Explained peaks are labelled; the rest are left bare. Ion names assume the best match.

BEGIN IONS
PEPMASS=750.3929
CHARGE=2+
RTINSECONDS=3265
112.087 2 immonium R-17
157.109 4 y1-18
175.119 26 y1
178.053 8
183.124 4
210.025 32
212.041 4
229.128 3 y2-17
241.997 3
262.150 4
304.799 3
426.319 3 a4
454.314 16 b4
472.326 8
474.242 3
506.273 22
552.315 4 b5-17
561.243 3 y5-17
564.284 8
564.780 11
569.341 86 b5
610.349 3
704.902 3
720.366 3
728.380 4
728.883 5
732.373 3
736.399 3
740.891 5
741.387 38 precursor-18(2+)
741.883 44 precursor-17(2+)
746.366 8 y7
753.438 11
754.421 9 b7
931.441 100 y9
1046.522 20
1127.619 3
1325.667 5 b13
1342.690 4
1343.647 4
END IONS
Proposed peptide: RALLN(+0.98)GQPAC(+57.02)ATAR, 85%
Mass error: +2.5 ppm
Cleavages seen: 4 of 13
From protein: Pyochelin synthetase PchE (pchE, G3XCV2)
Location: 541-554
Measured neutral mass: 1498.771 Da
Residues the ladder does not order: R1-L4, G6-Q7, P8-A13

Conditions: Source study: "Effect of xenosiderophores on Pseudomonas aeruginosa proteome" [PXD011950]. Taxonomy: Pseudomonas aeruginosa PAO1. Cells lysed by sonication; protein precipitated with ammonium acetate in methanol, reduced, alkylated and digested with trypsin; nanoLC-MS/MS on an EASY-nLC 1000 with a Q Exactive Plus, label-free shotgun proteomics. The sample: strain: PAO1; material: cell lysate; medium: iron-starvation medium. For digestion, trypsin was used.